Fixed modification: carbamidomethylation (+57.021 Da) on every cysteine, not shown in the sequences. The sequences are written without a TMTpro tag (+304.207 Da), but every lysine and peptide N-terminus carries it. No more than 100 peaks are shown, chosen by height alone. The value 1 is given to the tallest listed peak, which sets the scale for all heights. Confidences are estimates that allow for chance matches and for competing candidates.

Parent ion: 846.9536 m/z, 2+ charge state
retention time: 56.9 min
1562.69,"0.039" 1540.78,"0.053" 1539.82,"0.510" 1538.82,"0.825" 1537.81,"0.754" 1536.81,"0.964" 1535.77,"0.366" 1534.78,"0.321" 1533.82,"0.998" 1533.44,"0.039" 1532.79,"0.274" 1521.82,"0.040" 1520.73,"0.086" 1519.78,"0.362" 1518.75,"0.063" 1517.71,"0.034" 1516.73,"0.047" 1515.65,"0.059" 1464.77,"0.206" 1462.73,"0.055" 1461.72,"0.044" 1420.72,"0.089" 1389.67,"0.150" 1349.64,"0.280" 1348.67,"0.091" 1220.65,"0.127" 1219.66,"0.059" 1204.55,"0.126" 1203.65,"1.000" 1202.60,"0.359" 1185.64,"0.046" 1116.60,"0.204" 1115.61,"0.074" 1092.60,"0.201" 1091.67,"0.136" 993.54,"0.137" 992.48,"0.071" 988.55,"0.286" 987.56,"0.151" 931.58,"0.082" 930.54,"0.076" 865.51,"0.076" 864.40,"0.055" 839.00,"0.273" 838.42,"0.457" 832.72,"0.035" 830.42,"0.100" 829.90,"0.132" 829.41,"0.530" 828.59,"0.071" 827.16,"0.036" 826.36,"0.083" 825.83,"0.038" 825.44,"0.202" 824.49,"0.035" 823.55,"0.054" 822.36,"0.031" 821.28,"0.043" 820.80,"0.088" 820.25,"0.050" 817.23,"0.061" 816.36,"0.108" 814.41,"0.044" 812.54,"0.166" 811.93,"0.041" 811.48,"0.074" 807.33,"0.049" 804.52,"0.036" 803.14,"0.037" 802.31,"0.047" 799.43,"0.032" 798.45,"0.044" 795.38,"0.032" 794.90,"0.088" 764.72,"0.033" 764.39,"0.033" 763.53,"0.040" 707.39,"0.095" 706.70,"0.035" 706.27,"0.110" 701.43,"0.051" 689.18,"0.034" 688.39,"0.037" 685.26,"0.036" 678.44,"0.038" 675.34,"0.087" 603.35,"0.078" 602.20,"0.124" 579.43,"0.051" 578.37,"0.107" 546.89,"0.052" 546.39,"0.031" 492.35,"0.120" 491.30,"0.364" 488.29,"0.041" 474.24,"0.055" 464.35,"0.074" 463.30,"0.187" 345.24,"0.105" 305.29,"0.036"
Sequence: WSQGTQVQEAVR
Confidence: 99%
PTMs: only the fixed ones
Residues the ladder does not order: A10-V11
Explained peaks: 345.24 = y3, 474.24 = y4, 602.20 = y5, 701.43 = y6, 829.41 = y7, 930.54 = y8, 987.56 = y9, 1115.61 = y10, 1202.60 = y11, 491.30 = b1, 578.37 = b2, 706.27 = b3, 763.53 = b4, 864.40 = b5, 992.48 = b6, 1091.67 = b7, 1219.66 = b8, 1348.67 = b9, 1518.75 = b11, 811.48 = y7-H2O, 1185.64 = y11-NH3, 688.39 = b3-H2O, 463.30 = a1, 678.44 = a3, 838.42 = p-H2O^2, 492.35 = b1 iso1, 579.43 = b2 iso1

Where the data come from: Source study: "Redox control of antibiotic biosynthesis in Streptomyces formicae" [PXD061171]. Taxonomy: Streptomyces formicae. Proteins were cut into peptides with trypsin. Measured on Orbitrap Eclipse (CID). Fragment tolerance: 0.5 m/z.